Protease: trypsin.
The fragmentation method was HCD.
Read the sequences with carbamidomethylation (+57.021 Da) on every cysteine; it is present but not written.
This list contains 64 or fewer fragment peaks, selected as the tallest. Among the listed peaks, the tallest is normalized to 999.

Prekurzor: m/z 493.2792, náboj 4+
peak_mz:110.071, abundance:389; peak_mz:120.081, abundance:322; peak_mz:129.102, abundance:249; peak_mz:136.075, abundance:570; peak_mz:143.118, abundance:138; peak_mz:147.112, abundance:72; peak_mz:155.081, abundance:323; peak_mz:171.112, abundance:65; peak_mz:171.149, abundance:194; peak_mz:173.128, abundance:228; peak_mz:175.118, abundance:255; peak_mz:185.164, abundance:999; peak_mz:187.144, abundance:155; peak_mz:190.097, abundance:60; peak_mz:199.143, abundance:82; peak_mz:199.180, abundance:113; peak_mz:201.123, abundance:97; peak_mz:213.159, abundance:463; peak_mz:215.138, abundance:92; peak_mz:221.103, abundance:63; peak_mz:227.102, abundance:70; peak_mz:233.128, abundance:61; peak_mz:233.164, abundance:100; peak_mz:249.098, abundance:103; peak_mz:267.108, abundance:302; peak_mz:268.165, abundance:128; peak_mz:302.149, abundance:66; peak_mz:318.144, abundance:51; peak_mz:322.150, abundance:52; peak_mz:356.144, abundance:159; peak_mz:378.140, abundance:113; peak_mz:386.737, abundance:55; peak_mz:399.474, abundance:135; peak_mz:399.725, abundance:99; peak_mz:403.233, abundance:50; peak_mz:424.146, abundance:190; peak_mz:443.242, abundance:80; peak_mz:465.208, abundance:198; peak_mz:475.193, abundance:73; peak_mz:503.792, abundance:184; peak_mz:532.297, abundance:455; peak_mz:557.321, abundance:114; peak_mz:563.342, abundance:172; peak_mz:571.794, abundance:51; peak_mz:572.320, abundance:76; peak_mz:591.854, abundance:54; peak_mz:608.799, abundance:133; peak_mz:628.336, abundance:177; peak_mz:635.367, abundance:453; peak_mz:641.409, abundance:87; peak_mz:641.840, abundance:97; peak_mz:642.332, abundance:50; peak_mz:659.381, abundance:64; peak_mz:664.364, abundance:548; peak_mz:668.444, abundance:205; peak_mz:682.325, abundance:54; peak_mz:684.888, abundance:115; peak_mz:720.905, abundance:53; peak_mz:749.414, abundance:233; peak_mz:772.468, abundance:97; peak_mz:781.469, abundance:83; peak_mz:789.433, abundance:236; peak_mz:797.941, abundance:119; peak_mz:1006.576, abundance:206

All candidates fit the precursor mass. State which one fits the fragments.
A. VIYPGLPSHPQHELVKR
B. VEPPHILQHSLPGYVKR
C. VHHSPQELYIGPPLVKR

Answer: A
Matches (b and y ions) = 12 for A, 1 for B and 1 for C.

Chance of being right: 99%
Peak identities:
  175.118 y(1)
  781.469 y(6)
  1006.576 y(8)
  503.792 y(8)^2
  572.320 y(9)^2
  664.364 y(11)^2
  443.242 y(11)^3
  720.905 y(12)^2
  749.414 y(13)^2
  797.941 y(14)^2
  532.297 y(14)^3
  399.474 y(14)^4
  213.159 b(2)
  789.433 y(14)-NH3^2
  185.164 a(2)
  143.118 internal GL-CO
  155.081 internal PG
  171.112 internal GL
  249.098 internal HE-H2O
  267.108 internal HE
  268.165 internal PGL
  318.144 internal YPG
  322.150 internal PSH
  110.071 Imm-H
  136.075 Imm-Y
  399.725 y(14)^4 13C